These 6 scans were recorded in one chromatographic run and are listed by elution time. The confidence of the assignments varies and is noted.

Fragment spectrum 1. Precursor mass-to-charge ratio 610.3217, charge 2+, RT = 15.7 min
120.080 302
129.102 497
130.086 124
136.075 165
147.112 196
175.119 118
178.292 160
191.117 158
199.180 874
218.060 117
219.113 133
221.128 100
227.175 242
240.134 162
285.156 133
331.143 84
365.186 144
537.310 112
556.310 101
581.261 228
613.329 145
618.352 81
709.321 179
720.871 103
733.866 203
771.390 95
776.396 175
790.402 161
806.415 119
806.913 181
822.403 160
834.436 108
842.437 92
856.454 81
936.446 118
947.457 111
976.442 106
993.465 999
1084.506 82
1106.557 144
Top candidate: LLGNLQSESMK
Confidence in the match: confident, 99%
Modified residues: none; Elemental formula: C51H90N14O18S; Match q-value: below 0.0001; Species: Mus musculus
Peak assignments: y(1) 147.11, y(3) 365.19, y(5) 581.26, y(6) 709.32, y(7) 822.40, y(8) 936.45, y(9) 993.47, y(10) 1106.56, b(2) 227.18, y(1)-18 129.10, y(1)-17 130.09, y(9)-17 976.44, a(2) 199.18, LGN internal 285.16

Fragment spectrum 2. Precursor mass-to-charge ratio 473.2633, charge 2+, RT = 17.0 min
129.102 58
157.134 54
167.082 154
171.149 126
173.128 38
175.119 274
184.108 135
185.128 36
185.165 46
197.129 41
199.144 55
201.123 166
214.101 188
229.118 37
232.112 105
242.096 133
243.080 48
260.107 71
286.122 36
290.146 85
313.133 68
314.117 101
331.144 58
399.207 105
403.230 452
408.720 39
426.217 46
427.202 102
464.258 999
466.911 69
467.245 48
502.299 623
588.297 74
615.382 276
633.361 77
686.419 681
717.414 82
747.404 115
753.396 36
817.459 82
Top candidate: QMALVLDR
Confidence in the match: confident, 99%
Modified residues: none; Elemental formula: C40H72N12O12S; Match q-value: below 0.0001; Species: Mus musculus
Peak assignments: y(1) 175.12, y(2) 290.15, y(3) 403.23, y(4) 502.30, y(5) 615.38, y(6) 686.42, y(7) 817.46, b(2) 260.11, b(3) 331.14, b(2)-18 242.10, b(2)-17 243.08, b(3)-18 313.13, b(3)-17 314.12, b(4)-18 426.22, b(4)-17 427.20, b(7)-18 753.40, a(2) 232.11, precursor-18^2 464.26, AL-28 internal 157.13, AL internal 185.13, LD-28 internal 201.12, LD internal 229.12

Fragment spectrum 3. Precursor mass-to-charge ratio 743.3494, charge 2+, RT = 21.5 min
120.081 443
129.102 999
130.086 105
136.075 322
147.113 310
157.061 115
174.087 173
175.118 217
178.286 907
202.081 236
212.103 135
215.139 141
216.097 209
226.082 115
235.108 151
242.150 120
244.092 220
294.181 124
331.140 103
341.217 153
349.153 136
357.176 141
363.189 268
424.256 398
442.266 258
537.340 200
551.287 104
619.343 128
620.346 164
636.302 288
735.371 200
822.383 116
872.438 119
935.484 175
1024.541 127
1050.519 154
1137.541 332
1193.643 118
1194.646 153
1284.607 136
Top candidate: NSFSDSLVC(+57.02)ISEK
Confidence in the match: confident, 99%
Modified residues: carbamidomethylation on C9; Elemental formula: C62H100N16O24S; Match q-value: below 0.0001; Species: Mus musculus
Peak assignments: y(1) 147.11, y(3) 363.19, y(5) 636.30, y(6) 735.37, y(8) 935.48, y(9) 1050.52, y(10) 1137.54, y(11) 1284.61, b(2) 202.08, b(3) 349.15, y(1)-18 129.10, y(1)-17 130.09, b(3)-18 331.14, a(2) 174.09, F immonium 120.08

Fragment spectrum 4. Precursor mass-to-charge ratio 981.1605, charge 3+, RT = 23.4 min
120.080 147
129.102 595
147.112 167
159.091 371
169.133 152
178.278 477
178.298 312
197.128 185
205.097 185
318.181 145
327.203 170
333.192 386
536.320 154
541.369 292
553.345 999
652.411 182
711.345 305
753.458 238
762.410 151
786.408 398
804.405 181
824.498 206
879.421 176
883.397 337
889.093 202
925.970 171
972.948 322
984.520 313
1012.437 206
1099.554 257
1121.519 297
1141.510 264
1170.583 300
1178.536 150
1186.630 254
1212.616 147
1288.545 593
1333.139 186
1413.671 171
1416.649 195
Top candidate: GPHLVQSDGTVPFWAHAGNAIPSADQIR
Confidence in the match: possible, 60%
Alternatives: none of these (possible, 40%)
Peak assignments: y(7) 786.41, y(12) 1212.62, y(17)^2 925.97, b(23)^2 1170.58, F immonium 120.08, W immonium 159.09
Probable second peptide in the scan: GFLNNKFEEGDSSGFWK (2+), giving y(1) 147.11, b(2) 205.10, b(3) 318.18, y(2) 333.19, y(6) 711.35, y(8) 883.40, y(9) 1012.44, y(11) 1288.55, y(12) 1416.65

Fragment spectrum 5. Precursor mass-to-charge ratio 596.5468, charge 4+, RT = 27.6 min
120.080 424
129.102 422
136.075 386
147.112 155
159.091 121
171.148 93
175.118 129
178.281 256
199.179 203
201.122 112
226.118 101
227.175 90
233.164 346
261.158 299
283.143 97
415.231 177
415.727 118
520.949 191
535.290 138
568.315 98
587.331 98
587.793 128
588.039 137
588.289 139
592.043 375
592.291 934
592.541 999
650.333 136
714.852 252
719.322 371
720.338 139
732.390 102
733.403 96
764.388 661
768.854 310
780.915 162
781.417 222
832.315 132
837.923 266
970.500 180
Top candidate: QTKFDKVVMEFLHEC(+57.02)MVNK
Confidence in the match: probable, 90%
Modified residues: carbamidomethylation on C15; Elemental formula: C105H167N27O30S3; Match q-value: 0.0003
Peak assignments: y(1) 147.11, y(2) 261.16, y(11)^2 719.32, y(12)^2 768.85, b(13)^3 535.29, y(1)-18 129.10, b(7)-18^2 415.23, b(7)-17^2 415.73, precursor-18^4 592.04, precursor-17^4 592.29, F immonium 120.08, precursor-17^4 isotope 592.54

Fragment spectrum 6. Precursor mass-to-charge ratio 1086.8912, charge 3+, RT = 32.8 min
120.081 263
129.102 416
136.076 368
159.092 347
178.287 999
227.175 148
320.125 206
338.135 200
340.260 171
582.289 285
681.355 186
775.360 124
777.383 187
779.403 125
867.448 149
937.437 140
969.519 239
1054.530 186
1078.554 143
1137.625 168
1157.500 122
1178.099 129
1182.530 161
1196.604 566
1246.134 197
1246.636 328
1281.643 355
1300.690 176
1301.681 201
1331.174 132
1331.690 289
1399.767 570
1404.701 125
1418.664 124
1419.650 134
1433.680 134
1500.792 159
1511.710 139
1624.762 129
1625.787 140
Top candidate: SSYLFVAVGQVGGAC(+57.02)RDVQQTILQVGQYSK
Confidence in the match: probable, 90%
Modified residues: carbamidomethylation on C15; Elemental formula: C143H228N40O45S; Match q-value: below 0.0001; Species: Mus musculus
Peak assignments: y(5) 582.29, y(6) 681.36, y(19)^2 1054.53, y(22)^2 1196.60, y(23)^2 1246.13, y(24)^2 1281.64, y(25)^2 1331.17, y(26)^2 1404.70, b(3) 338.14, b(8) 867.45, y(1)-18 129.10, b(3)-18 320.13, F immonium 120.08, Y immonium 136.08, y(23)^2 isotope 1246.64

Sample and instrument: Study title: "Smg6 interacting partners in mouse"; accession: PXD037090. Species sampled: Mus musculus. The study asks how the NMD endonuclease SMG6 acts in male germ cells and whether it links to the chromatoid body and the piRNA pathway. Testis lysates from adult mice were immunoprecipitated with anti-SMG6, anti-SMG7 or rabbit IgG control, and the bound proteins were identified by mass spectrometry. Conditions of this sample: material: chromatoid body from testis; genotype: Smg6 germ-cell conditional knockout (Ngn3-Cre); extract: DDX4 immunoprecipitation (chromatoid body isolation). Cleavage enzyme: trypsin. Acquisition details: instrument LTQ Orbitrap Elite, fragmentation HCD.